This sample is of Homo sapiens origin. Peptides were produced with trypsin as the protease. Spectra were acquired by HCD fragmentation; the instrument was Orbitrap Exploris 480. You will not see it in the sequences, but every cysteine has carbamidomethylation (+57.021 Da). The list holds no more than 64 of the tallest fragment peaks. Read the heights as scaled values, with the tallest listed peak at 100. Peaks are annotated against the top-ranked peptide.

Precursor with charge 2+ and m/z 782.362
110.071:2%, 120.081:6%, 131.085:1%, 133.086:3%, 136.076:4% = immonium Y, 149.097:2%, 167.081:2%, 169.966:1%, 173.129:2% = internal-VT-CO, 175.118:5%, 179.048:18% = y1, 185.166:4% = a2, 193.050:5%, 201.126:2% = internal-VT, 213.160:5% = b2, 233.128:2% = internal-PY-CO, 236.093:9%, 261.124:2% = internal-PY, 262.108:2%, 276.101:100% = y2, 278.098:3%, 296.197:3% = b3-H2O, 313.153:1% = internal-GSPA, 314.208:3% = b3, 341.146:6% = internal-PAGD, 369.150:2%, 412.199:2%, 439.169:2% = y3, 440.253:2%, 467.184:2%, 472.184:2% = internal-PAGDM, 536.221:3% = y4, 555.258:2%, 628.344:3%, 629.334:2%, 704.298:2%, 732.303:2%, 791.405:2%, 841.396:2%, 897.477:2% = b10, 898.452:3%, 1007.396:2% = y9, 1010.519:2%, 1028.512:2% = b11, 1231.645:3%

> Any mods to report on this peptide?
No, none.

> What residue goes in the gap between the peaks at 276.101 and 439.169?
The two peaks differ by 163.068; this matches tyrosine (Y), residue mass 163.063.

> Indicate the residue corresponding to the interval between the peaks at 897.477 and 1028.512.
Taking the difference yields 131.035, in agreement with methionine (M), residue mass 131.040.

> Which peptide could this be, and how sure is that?
IVTVGSPAGDMPYPC [0.99]

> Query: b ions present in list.
b2, b3, b10 and b11.